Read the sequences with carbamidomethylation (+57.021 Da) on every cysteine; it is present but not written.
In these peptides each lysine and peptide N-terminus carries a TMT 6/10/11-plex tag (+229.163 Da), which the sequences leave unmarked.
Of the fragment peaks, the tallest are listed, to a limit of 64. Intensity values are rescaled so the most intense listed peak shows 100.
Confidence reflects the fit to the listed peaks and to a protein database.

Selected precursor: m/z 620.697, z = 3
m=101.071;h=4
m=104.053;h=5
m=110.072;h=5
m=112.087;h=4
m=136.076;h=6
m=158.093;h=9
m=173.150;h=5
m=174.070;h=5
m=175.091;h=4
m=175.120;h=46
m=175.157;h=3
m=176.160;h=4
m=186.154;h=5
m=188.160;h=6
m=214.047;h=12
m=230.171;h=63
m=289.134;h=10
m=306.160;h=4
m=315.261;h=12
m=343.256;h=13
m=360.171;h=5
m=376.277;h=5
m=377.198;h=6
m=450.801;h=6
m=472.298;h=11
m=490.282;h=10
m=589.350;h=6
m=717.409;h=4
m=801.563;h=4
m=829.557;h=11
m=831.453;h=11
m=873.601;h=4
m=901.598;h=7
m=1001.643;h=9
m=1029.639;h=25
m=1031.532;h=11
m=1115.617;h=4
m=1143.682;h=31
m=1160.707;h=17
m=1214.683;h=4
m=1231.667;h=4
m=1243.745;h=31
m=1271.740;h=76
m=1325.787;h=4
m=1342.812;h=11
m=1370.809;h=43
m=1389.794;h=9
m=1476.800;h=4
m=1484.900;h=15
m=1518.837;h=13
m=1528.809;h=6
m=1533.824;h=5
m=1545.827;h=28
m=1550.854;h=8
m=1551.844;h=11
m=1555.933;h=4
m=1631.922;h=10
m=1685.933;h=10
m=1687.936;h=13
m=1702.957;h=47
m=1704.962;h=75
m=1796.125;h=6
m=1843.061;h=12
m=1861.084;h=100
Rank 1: LEKAENQVLAMR (confidence 0.99)
Modifications: only the fixed ones
Explained intensity: 50%
Backbone bonds with an ion: 11 of 11
Protein's organism: Homo sapiens
Assignments: [(175.120, "y1"), (306.160, "y2"), (377.198, "y3"), (490.282, "y4"), (589.350, "y5"), (717.409, "y6"), (831.453, "y7"), (1031.532, "y9"), (343.256, "b1"), (472.298, "b2"), (829.557, "b3"), (450.801, "b4^2"), (1029.639, "b5"), (1143.682, "b6"), (1271.740, "b7"), (1370.809, "b8"), (158.093, "y1-17"), (289.134, "y2-17"), (360.171, "y3-17"), (315.261, "a1"), (801.563, "a3"), (1001.643, "a5"), (1243.745, "a7"), (1342.812, "a8"), (101.071, "immonium Q"), (104.053, "immonium M"), (112.087, "immonium R-17"), (230.171, "whole tag")]

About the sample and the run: Taxonomy: Homo sapiens. Recorded for this sample: strain: iPSC line with NKX2-1 GFP and SFTPC tdTomato reporters; material: iPSC-derived alveolar epithelial type 2 cells; genotype: doxycycline-inducible KRAS G12D in AAVS1; extract: whole proteome; tmt mix: doxycycline vs vehicle. The proteins had been digested by trypsin. Data were collected on Q Exactive HF-X. Charge deconvolution was applied to those fragments whose charge was readable.